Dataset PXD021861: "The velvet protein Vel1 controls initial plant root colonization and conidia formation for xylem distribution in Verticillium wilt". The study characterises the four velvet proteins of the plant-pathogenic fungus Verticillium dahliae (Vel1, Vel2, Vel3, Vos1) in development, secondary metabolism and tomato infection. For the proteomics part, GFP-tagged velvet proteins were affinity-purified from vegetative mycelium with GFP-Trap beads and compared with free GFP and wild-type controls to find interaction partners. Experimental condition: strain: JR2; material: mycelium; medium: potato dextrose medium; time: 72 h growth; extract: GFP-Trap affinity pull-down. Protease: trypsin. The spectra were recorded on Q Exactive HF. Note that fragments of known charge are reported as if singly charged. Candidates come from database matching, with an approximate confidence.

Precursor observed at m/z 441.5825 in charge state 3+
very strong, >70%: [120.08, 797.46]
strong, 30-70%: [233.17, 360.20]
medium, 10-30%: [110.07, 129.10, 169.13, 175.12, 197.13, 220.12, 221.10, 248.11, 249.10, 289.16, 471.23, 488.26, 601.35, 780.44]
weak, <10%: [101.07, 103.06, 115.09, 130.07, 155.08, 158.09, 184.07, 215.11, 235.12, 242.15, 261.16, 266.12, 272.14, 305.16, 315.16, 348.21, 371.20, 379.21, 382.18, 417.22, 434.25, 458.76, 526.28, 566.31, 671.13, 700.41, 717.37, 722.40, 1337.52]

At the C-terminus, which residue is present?
Arginine [R].

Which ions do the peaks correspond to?
* 120.08 = F immonium
* 797.46 = y8
* 233.17 = a2
* 360.20 = y4
* 110.07 = H immonium
* 488.26 = y5
* 289.16 = y3
* 780.44 = y8-NH3
* 175.12 = y1
* 471.23 = y5-NH3
* 601.35 = y6
* 169.13 = internal-PV-CO
* 197.13 = internal-PV
* 700.41 = y7
* 261.16 = b2
* 722.40 = b6
* 379.21 = internal-IQH
* 526.28 = b4
* 266.12 = internal-QH
* 158.09 = y1-NH3
* 242.15 = internal-IQ
* 235.12 = internal-HP
* 101.07 = Q immonium
* 371.20 = b3-H2O
* 566.31 = b11-NH3²⁺
* 215.11 = y2-NH3
* 272.14 = y3-NH3

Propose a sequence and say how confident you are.
1. FIQHPVLQAGGR (prob. 0.99)

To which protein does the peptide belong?
Actin-related protein 3 (BJF96_g4111, A0AA44WKV7), residues 274 to 285 (other genes whose proteins hold it: 1).